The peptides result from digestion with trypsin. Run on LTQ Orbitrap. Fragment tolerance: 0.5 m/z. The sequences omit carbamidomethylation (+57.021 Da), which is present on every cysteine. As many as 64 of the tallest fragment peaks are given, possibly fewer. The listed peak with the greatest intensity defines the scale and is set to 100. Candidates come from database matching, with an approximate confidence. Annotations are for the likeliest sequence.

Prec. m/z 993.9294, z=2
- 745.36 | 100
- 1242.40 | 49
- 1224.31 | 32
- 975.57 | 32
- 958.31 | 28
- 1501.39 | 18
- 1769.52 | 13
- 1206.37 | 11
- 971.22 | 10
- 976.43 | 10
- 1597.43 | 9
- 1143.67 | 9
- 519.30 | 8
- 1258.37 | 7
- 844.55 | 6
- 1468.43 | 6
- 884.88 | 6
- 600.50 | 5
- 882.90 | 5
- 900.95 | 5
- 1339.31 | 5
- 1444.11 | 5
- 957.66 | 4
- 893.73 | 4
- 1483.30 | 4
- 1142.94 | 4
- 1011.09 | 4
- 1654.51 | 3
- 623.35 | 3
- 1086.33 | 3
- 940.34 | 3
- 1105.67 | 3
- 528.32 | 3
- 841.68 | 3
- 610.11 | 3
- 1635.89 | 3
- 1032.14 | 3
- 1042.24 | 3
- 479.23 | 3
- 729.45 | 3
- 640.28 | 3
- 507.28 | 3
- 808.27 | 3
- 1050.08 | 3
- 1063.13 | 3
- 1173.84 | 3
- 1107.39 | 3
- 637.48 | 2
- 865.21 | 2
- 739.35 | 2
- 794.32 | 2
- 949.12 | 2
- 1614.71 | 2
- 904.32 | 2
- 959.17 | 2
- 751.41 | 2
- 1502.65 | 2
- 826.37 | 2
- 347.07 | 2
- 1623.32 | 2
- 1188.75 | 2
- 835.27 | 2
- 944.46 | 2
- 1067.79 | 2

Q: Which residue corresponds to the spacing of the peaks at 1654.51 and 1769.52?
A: Gap: 115.01 | Match: aspartate (D) | Residue mass: 115.03

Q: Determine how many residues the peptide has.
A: The peptide is 22 residues long.

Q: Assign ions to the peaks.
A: 519.30 -> y5; 745.36 -> y7 +PE; 1258.37 -> y14; 1501.39 -> y17 +GGE; 751.41 -> y17++; 1614.71 -> y18 +L; 865.21 -> y19++ +D; 893.73 -> y20++ +G; 1242.40 -> b15; 1339.31 -> b16 +P; 1468.43 -> b17 +E; 1597.43 -> b18 +E; 1654.51 -> b19 +G; 1769.52 -> b20 +D; 1224.31 -> b15-H2O; 958.31 -> y10 or b11; 1143.67 -> y13 or b14

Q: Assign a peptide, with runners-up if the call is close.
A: EAGDLGGEDGGAGGVPEEGDAK
Chance of being right: 99%
Other candidates: -